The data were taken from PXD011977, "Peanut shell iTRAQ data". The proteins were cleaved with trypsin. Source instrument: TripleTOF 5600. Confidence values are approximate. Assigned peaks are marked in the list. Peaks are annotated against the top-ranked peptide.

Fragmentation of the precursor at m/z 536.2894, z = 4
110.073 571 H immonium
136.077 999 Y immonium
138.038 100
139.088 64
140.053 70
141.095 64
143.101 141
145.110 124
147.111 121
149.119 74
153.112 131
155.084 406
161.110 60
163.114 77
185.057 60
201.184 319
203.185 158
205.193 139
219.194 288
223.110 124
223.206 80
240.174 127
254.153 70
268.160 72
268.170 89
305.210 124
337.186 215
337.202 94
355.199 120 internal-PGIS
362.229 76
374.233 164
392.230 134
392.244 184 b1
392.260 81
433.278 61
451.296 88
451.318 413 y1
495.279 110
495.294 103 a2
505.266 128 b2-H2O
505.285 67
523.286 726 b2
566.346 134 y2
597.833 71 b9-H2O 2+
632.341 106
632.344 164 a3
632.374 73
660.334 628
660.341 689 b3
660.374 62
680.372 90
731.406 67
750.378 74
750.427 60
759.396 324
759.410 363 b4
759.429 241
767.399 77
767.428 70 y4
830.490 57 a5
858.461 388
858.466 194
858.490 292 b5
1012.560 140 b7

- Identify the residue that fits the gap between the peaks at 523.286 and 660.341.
  The peaks are 137.055 apart, matching histidine (H) with residue mass 137.059.

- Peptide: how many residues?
  Residue count: 14.

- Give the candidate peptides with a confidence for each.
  {"(itraq8)-SMHVVPGISYSNDK(itraq8)": "almost certain"}

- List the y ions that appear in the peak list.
  y1, y2 and y4.

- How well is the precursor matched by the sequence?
  Against the calculated m/z of 536.2923, the error is -5.4 ppm.

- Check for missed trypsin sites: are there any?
  Zero missed sites.

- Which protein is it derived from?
  Catalase (Ahy_A08g037744, A0A445BRP0), residues 325 to 338.